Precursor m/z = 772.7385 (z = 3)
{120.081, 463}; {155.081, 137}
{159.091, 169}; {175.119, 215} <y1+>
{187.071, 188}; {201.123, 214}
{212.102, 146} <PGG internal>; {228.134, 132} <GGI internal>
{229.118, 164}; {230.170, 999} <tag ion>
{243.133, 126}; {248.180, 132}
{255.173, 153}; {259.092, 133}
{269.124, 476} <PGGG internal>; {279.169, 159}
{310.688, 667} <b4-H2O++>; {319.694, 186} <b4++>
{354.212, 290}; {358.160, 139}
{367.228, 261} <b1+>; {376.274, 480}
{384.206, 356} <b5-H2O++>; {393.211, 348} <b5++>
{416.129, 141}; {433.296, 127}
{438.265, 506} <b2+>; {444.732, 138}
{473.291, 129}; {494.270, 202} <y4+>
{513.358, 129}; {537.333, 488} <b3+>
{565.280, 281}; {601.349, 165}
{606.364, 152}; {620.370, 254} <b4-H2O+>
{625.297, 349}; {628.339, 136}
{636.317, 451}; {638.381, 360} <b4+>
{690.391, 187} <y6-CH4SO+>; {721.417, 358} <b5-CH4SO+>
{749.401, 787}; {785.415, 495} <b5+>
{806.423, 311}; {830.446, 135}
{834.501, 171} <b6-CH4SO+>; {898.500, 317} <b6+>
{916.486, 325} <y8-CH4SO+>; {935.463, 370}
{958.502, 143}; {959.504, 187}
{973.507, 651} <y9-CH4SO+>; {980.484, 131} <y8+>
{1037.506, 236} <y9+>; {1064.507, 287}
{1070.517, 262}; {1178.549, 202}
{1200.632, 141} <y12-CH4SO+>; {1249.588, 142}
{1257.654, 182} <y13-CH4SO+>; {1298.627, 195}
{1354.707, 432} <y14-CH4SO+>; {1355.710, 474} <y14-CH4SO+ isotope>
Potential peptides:
- [TMT6plex]-HAVTM[Oxidation]LPGGGIGPELM[Oxidation]GYVR (confidence 0.99)
Modified residues: a TMT 6/10/11-plex tag on the N-terminus, oxidation on M5 and oxidation on M16
Molecular formula: C99[13C]4H167N26[15N]O29S2
Calculated mass: 2315.1969 Da
Precursor error: -1.4 ppm
Bond coverage: 10 of 19
Protein's organism: Drosophila melanogaster

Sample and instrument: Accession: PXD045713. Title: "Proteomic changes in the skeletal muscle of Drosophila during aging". Sample from Drosophila melanogaster. Sample conditions: run type: fraction series; strain: w1118; material: thorax (skeletal muscle), male; mixed conditions: age 1 week and 8 weeks; fraction: 4. Peptides were generated by digestion with trypsin. The measurements used Orbitrap Fusion as the mass spectrometer and HCD for fragmentation.